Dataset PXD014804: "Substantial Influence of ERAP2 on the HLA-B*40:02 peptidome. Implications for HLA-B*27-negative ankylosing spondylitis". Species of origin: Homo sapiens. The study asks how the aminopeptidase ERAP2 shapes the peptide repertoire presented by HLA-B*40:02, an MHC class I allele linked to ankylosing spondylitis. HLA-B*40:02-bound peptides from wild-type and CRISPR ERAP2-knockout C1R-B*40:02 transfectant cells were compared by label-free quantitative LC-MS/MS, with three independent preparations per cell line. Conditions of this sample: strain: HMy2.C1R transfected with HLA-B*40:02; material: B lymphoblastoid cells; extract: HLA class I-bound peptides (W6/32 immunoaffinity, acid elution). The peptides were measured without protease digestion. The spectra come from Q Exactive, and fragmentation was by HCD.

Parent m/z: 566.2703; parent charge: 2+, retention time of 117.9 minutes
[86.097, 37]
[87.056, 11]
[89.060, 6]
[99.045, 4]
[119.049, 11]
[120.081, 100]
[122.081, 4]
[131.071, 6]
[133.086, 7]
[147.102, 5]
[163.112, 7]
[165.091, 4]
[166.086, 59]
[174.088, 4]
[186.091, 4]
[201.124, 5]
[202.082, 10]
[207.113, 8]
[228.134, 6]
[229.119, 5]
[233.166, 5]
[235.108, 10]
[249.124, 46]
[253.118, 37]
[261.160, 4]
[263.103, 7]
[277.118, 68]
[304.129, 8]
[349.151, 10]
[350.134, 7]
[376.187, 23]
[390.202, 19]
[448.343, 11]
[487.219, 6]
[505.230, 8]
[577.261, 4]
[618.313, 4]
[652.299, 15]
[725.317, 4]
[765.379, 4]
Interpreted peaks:
y1 +F: 166.086
y2 +S: 253.118
b2 +FE: 277.118
b3 +I: 390.202
b5 +FD: 652.299
b6 +L: 765.379
y2-H2O: 235.108
y3-H2O: 349.151
y3-NH3: 350.134
y5-H2O: 577.261
y6-NH3: 725.317
a2: 249.124
NS-CO internal: 174.088
DL-CO internal: 201.124
NS internal: 202.082
LN internal: 228.134
DL internal: 229.119
IF-CO internal: 233.166
IF internal: 261.160
FD internal: 263.103
IFD internal: 376.187
EIFD internal: 505.230
imm L/I: 86.097
imm N: 87.056
imm F: 120.081
Interpretation: FEIFDLNSF, probability 0.95
Modified residues: none
Molecular formula: C55H74N10O16
Theoretical neutral mass: 1130.5284 Da
Precursor mass error: -2.1 ppm
Share of listed intensity explained: 85%
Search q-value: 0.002
Protein: Myosin-9 (MYH9, P35579)
Position in protein: 456-464
Neutral mass: 1130.526 Da
Order taken from the database: F1-E2, F4-D5